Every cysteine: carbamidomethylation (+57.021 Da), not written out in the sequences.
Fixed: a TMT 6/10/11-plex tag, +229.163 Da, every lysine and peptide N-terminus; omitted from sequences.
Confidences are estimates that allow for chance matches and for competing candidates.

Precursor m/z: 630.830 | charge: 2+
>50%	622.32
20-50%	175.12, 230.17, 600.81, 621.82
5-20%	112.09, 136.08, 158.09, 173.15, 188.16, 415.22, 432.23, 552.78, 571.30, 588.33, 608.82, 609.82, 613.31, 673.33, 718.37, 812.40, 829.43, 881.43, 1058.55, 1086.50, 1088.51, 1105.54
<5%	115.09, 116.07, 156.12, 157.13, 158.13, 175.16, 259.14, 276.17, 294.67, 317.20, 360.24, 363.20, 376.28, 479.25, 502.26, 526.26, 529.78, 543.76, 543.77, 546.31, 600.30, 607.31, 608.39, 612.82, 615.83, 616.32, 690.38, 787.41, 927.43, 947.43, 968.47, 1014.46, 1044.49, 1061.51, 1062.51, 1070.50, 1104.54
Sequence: SDRFYSTR
Assignment confidence: high, 99%
Formula: C52[13C]4H86N15[15N]O17; Intensity explained: 58%; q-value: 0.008; Source protein: Lysosomal-associated transmembrane protein 4A (LAPTM4A, Q15012); Position in protein: 11-18; Organism: Homo sapiens; Observed mass: 1259.645 Da
Peaks accounted for: 112.09 immonium R-NH3, 136.08 immonium Y, 158.09 y(1)-NH3, 175.12 y(1), 230.17 intact tag, 259.14 y(2)-NH3, 276.17 y(2), 317.20 b(1), 363.20 y(3), 415.22 y(6)(2+), 432.23 b(2), 526.26 y(4), 543.77 b(7)(2+), 571.30 b(3)-NH3, 588.33 b(3), 621.82 parent-H2O(2+), 622.32 parent-NH3(2+), 673.33 y(5), 718.37 b(4)-NH3, 812.40 y(6)-NH3, 829.43 y(6), 881.43 b(5)-NH3, 927.43 y(7)-NH3, 968.47 b(6)-NH3

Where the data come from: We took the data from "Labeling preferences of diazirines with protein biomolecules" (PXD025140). The sample was prepared from Homo sapiens. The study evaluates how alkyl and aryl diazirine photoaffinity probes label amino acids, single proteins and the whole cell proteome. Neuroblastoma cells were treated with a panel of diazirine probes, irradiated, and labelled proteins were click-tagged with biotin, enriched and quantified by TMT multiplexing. Experimental condition: strain: SK-N-SH; material: cells; extract: streptavidin enrichment of probe-labelled proteins, tryptic peptides; fraction: fraction 3. Proteolytic enzyme: trypsin. The spectra come from Orbitrap Fusion, and fragmentation was by HCD.